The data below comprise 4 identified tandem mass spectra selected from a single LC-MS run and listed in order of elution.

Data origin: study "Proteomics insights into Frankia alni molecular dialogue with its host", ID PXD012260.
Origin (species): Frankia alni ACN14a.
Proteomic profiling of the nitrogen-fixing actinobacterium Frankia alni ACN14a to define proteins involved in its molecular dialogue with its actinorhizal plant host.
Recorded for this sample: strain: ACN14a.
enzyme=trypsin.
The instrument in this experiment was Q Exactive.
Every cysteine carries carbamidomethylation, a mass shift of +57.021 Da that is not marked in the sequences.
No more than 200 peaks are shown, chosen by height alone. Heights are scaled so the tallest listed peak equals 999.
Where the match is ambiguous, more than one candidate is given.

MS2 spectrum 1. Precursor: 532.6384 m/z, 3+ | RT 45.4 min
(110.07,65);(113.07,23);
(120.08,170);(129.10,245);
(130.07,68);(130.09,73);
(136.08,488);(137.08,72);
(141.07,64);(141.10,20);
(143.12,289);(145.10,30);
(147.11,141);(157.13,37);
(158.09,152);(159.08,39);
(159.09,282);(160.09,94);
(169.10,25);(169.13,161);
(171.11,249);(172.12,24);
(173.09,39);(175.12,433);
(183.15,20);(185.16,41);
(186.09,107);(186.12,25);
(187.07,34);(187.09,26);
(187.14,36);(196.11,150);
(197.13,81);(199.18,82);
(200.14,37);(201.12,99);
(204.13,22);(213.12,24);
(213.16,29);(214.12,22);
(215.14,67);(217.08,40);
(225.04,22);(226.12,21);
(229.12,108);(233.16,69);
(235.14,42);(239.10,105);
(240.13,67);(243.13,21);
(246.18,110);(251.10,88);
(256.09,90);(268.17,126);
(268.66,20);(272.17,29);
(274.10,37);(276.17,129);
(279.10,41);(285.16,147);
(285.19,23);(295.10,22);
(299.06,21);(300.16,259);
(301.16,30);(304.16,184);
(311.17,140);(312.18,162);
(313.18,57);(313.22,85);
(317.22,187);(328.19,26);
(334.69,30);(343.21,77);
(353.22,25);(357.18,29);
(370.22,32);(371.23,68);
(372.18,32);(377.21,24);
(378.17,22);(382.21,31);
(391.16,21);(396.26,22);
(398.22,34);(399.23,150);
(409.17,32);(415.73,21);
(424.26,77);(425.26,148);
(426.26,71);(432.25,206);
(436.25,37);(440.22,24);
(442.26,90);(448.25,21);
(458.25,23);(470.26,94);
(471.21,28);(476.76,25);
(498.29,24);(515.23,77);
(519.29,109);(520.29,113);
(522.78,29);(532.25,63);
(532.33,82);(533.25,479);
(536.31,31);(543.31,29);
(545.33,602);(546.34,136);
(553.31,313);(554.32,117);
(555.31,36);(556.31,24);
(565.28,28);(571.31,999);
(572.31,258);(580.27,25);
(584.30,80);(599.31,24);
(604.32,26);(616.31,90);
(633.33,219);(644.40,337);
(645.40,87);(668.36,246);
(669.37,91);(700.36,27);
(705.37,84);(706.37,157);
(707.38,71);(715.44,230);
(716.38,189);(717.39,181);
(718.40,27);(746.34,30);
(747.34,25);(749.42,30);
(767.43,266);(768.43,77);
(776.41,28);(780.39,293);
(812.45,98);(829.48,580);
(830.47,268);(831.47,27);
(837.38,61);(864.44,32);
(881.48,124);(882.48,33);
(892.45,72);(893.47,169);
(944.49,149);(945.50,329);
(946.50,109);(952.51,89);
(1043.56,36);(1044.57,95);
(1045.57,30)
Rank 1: KAIEEPVNAVIDAVK - 0.99
Explained intensity: 40% | Bond coverage: 13 of 14 | Order taken from the database: K1-A2
Peak assignments:
129.10: y1-H2O
130.09: y1-NH3
147.11: y1
200.14: b2
213.12: b4-NH3(2+)
246.18: y2
285.16: internal VNA
300.16: internal IDA
301.16: internal IDA iso1
311.17: internal PVN
313.22: b3
317.22: y3
328.19: internal VID
334.69: b6(2+)
372.18: internal IEE
382.21: internal PVNA
399.23: internal AVID
424.26: b4-H2O
432.25: y4
440.22: internal EPVN
442.26: b4
476.76: b9(2+)
545.33: y5
546.34: y5 iso1
571.31: b5
572.31: b5 iso1
644.40: y6
645.40: y6 iso1
668.36: b6
669.37: b6 iso1
715.44: y7
749.42: b7-H2O
767.43: b7
768.43: b7 iso1
812.45: y8-NH3
829.48: y8
830.47: y8 iso1
831.47: y8 iso2
864.44: b8-NH3
881.48: b8
882.48: b8 iso1
952.51: b9

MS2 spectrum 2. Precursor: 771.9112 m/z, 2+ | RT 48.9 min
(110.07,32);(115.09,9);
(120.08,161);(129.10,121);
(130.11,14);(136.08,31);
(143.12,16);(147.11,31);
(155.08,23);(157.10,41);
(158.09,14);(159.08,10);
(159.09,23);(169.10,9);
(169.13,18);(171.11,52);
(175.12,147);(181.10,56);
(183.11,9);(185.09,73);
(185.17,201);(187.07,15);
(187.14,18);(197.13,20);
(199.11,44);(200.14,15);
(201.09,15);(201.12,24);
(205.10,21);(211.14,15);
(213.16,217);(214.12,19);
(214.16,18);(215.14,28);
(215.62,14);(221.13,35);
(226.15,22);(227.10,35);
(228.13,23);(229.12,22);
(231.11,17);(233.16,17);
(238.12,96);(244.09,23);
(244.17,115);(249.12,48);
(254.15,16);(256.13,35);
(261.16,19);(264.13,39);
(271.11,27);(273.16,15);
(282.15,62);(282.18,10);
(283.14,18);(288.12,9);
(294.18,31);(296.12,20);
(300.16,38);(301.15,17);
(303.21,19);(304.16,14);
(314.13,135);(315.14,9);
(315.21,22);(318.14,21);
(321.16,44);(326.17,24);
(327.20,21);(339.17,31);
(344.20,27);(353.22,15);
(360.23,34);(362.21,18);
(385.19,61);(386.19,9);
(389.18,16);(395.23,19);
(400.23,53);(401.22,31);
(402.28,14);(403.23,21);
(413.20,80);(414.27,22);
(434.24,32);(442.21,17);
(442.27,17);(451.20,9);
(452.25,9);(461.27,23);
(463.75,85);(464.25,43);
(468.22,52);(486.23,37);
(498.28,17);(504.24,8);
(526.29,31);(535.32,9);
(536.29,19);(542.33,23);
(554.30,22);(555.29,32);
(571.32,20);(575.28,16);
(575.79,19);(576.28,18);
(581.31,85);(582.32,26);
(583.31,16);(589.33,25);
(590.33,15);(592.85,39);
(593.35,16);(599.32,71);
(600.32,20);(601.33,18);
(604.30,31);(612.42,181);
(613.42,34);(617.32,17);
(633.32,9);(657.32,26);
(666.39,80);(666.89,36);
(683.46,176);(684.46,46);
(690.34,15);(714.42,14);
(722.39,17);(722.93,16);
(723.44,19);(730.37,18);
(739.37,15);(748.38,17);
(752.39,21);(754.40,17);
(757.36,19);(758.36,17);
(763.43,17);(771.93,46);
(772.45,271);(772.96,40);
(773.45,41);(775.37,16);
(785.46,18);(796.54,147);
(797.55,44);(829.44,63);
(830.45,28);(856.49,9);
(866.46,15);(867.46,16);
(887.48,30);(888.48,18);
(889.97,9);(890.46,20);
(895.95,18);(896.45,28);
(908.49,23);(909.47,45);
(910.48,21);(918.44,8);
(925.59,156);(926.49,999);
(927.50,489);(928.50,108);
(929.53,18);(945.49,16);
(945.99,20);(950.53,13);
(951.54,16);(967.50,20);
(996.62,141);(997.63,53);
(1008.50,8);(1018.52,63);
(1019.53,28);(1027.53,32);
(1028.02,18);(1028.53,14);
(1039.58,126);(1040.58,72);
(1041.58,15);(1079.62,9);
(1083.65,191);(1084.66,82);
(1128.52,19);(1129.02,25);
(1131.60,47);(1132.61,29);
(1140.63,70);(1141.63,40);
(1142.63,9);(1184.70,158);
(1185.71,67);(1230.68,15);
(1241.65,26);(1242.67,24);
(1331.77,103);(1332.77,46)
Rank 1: FGPTTLPPVTEVER - 0.99
Explained intensity: 32% | Bond coverage: 9 of 13 | Order taken from the database: F1-G2, P3-T4, P8-V9, T10-E11
Peak assignments:
120.08: Imm-F
158.09: y1-NH3
175.12: y1
205.10: b2
238.12: internal GPT-H2O
256.13: internal GPT
294.18: internal PPV
304.16: y2
395.23: internal PPVT
403.23: y3
463.75: y8(2+)
464.25: y8(2+) iso1
486.23: b5-H2O
504.24: b5
526.29: internal PVTEV
599.32: b6-H2O
600.32: b6-H2O iso1
633.32: y5
829.44: y7
830.45: y7 iso1
908.49: y8-H2O
909.47: y8-NH3
910.48: y8-NH3 iso1
926.49: y8
927.50: y8 iso1
928.50: y8 iso2
1039.58: y9
1040.58: y9 iso1
1041.58: y9 iso2
1140.63: y10
1141.63: y10 iso1
1142.63: y10 iso2
Probable second peptide in the scan: VLFTSAELAPIVKR, 2+, precursor 772.46. Ions: b2 213.16, y2 303.21, b3 360.23, y3 402.28, b4 461.27, y5 612.42, y6 683.46, y7 796.54, y8 925.59, y9 996.62, y10 1083.65, y11 1184.70, y12 1331.77

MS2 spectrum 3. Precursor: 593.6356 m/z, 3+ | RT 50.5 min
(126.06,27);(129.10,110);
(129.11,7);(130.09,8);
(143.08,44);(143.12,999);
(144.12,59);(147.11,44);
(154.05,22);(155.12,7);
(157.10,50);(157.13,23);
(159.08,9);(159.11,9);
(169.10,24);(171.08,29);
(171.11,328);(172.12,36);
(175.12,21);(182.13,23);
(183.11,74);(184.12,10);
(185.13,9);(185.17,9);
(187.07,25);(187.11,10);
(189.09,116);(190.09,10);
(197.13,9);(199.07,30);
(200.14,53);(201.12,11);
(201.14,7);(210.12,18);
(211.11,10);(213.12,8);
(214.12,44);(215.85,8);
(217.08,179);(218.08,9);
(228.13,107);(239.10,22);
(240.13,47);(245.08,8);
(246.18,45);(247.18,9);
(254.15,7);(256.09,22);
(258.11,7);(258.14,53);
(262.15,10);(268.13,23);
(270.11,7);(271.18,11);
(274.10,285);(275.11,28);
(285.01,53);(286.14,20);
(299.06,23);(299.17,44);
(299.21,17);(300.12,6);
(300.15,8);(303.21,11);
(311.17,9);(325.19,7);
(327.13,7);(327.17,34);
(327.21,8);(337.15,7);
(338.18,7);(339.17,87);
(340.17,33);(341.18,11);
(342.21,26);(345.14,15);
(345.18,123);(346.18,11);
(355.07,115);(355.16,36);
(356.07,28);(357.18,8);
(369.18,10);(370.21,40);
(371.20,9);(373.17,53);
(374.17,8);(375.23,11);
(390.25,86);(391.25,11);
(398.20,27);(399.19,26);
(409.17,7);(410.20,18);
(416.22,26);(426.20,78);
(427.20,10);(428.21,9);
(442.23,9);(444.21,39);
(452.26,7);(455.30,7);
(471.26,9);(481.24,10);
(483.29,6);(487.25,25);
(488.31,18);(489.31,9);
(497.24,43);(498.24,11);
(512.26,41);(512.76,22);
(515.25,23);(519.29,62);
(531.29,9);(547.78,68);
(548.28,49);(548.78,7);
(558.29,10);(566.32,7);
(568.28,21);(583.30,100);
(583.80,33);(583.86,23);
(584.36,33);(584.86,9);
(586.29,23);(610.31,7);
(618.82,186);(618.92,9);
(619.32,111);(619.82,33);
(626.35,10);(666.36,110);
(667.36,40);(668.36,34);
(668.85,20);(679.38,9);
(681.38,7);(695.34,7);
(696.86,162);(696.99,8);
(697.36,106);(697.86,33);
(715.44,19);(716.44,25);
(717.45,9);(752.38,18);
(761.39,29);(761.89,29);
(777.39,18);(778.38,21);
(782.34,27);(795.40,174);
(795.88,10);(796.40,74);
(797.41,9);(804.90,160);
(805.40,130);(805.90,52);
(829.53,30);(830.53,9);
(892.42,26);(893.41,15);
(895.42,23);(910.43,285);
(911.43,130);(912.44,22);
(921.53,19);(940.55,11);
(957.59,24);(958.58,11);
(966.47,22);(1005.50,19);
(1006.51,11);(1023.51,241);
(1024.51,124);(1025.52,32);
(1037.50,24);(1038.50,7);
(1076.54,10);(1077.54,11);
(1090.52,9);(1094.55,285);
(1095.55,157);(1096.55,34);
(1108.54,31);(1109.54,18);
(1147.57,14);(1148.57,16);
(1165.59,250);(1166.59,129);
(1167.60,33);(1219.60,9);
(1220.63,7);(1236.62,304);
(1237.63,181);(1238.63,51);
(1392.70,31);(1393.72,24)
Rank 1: AVSEGVAAALDEFESRK - 0.99
Explained intensity: 79% | Bond coverage: 15 of 16 | Order taken from the database: A1-V2
Peak assignments:
129.10: y1-H2O
129.11: Imm-R
130.09: y1-NH3
143.08: internal AA
143.12: a2
144.12: a2 iso1
147.11: y1
157.10: internal GV
157.13: internal AL-CO
159.08: internal EG-CO
159.11: internal VS-CO
169.10: internal VS-H2O
171.11: b2
172.12: b2 iso1
185.13: internal AL
187.07: internal EG
187.11: internal VS
189.09: internal SE-CO
190.09: internal SE-CO iso1
199.07: internal SE-H2O
214.12: internal AAA
217.08: internal SE
218.08: internal SE iso1
228.13: internal GVA
240.13: b3-H2O
245.08: internal DE
256.09: internal SEG-H2O
258.14: b3
268.13: internal EGV-H2O
274.10: internal SEG
275.11: internal SEG iso1
286.14: internal EGV
299.17: internal GVAA
300.15: internal ALD
303.21: y2
327.21: internal AAAL
357.18: internal EGVA
369.18: b4-H2O
371.20: internal AALD
373.17: internal VSEG
374.17: internal VSEG iso1
390.25: y3
391.25: y3 iso1
398.20: y6(2+)
416.22: a5
426.20: b5-H2O
427.20: b5-H2O iso1
444.21: b5
512.26: y8(2+)
512.76: y8(2+) iso1
519.29: y4
547.78: y9(2+)
548.28: y9(2+) iso1
548.78: y9(2+) iso2
583.30: y10(2+)
583.80: y10(2+) iso1
618.82: y11(2+)
619.32: y11(2+) iso1
619.82: y11(2+) iso2
666.36: y5
667.36: y5 iso1
696.86: y13(2+)
697.36: y13(2+) iso1
697.86: y13(2+) iso2
752.38: y14-H2O(2+)
761.39: y14(2+)
761.89: y14(2+) iso1
777.39: y6-H2O
795.40: y6
795.88: y15-H2O(2+)
796.40: y6 iso1
797.41: y6 iso2
804.90: y15(2+)
805.40: y15(2+) iso1
805.90: y15(2+) iso2
892.42: y7-H2O
893.41: y7-NH3
910.43: y7
911.43: y7 iso1
1005.50: y8-H2O
1006.51: y8-H2O iso1
1023.51: y8
1024.51: y8 iso1
1025.52: y8 iso2
1076.54: y9-H2O
1077.54: y9-H2O iso1
1094.55: y9
1095.55: y9 iso1
1096.55: y9 iso2
1147.57: y10-H2O
1148.57: y10-NH3
1165.59: y10
1166.59: y10 iso1
1167.60: y10 iso2
1219.60: y11-NH3
1236.62: y11
1237.63: y11 iso1
1238.63: y11 iso2
1392.70: y13

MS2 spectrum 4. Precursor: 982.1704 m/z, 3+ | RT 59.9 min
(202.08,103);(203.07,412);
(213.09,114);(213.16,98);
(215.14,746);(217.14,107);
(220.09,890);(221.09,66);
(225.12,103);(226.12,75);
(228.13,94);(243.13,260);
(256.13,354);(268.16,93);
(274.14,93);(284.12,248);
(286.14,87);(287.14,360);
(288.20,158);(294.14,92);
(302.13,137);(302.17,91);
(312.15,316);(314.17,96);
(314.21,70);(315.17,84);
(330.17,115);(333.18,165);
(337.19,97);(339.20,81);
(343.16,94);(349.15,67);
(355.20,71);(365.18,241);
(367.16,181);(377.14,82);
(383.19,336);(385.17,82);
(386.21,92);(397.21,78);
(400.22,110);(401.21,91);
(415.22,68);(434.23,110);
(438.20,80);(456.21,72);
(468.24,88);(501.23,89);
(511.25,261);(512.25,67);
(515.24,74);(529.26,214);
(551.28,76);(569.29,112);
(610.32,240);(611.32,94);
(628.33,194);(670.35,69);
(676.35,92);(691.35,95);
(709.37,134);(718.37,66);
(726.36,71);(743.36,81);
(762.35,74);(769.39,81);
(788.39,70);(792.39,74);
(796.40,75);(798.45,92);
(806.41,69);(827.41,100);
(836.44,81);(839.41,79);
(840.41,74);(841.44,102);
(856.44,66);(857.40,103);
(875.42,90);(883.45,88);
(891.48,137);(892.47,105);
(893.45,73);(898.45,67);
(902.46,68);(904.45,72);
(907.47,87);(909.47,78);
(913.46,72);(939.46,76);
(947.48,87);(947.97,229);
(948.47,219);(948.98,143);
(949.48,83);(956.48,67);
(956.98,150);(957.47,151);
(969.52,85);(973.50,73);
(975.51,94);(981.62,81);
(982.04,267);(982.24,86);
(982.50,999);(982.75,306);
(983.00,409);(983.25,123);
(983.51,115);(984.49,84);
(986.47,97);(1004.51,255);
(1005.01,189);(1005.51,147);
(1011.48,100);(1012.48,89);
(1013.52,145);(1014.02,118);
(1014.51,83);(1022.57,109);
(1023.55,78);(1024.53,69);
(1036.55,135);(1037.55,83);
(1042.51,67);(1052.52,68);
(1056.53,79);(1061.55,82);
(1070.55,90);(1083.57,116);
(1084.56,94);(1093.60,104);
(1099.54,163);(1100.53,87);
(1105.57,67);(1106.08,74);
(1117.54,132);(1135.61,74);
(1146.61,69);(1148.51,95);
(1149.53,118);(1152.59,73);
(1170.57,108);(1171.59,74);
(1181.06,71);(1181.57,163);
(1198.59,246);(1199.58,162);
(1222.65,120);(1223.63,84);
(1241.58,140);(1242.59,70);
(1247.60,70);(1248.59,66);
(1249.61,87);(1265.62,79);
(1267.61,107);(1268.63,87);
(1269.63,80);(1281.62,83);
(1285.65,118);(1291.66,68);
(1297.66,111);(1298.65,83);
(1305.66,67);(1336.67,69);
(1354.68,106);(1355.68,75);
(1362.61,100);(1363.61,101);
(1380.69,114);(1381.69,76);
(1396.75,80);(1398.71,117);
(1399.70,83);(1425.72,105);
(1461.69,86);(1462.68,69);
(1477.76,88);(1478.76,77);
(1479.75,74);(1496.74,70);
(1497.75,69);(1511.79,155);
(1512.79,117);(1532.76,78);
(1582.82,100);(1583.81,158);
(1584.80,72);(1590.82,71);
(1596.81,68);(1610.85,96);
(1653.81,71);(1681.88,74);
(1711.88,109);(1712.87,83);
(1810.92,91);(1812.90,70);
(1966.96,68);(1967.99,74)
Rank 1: EISAQVDGGFISVTHQGVSILAETATLSN - 0.90
Explained intensity: 41% | Bond coverage: 15 of 28 | Order taken from the database: E1-I2, F10-I11, S12-V18, L21-A22, E23-A25, S28-N29
Peak assignments:
202.08: y2-H2O
203.07: y2-NH3
215.14: a2
220.09: y2
221.09: y2 iso1
225.12: b2-H2O
228.13: internal QV
243.13: b2
256.13: internal TAT-H2O
274.14: internal TAT
284.12: internal AET-H2O
287.14: internal SAQ
302.13: internal AET
302.17: a3
312.15: b3-H2O
314.21: internal SIL
315.17: y3-H2O
330.17: b3
333.18: y3
343.16: internal QVD
377.14: internal DGGF
383.19: b4-H2O
400.22: internal ISAQ
401.21: b4
415.22: internal LAET
434.23: y4
511.25: b5-H2O
512.25: b5-H2O iso1
529.26: b5
610.32: b6-H2O
611.32: b6-H2O iso1
628.33: b6
743.36: b7
788.39: y8-H2O
857.40: b9
904.45: b18-H2O(2+)
913.46: b18(2+)
947.97: b19-H2O(2+)
948.47: b19-H2O(2+) iso1
948.98: b19-H2O(2+) iso2
949.48: b19-H2O(2+) iso3
956.98: b19(2+)
957.47: b19(2+) iso1
986.47: b10-H2O
1004.51: b20-H2O(2+)
1005.01: b20-H2O(2+) iso1
1005.51: b20-H2O(2+) iso2
1013.52: b20(2+)
1014.02: b20(2+) iso1
1014.51: b20(2+) iso2
1061.55: b21-NH3(2+)
1099.54: b11-H2O
1105.57: b22(2+)
1106.08: b22(2+) iso1
1117.54: b11
1285.65: b13-H2O
1297.66: b26-H2O(2+)
1354.68: b27-NH3(2+)
1810.92: y18-NH3